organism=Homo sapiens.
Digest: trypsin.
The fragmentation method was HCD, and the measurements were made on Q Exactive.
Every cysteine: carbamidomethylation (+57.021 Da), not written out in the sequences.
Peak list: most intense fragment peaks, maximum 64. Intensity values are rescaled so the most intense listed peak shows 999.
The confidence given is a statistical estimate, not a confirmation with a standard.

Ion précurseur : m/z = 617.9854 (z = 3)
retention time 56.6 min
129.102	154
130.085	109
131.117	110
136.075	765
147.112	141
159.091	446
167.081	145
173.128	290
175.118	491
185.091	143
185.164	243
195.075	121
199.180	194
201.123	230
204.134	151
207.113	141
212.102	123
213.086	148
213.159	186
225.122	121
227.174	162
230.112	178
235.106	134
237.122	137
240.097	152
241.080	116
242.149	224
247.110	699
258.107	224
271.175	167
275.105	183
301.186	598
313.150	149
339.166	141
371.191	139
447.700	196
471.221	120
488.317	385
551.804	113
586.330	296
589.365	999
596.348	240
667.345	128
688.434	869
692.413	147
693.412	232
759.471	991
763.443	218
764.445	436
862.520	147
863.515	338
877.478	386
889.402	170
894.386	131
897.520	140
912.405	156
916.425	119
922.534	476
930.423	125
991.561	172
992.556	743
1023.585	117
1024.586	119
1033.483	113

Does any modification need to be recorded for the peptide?
Modifications to report: none.

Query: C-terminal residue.
Arginine, symbol R.

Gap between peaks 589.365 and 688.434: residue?
Observed 99.069, residue mass 99.068, matched to valine (V).

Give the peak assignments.
| m/z | ion |
|---|---|
| 175.118 | y1 |
| 488.317 | y4 |
| 589.365 | y5 |
| 688.434 | y6 |
| 759.471 | y7 |
| 922.534 | y8 |
| 1023.585 | y9 |
| 258.107 | b2 |
| 271.175 | y2-NH3 |
| 240.097 | b2-H2O |
| 241.080 | b2-NH3 |
| 912.405 | b9-H2O |
| 230.112 | a2 |
| 313.150 | int PSQ |
| 471.221 | int PSQGT |
| 136.075 | imm Y |
| 1024.586 | y9 isotope |

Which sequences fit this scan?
{"QEPSQGTTTYAVTSILR": 0.99}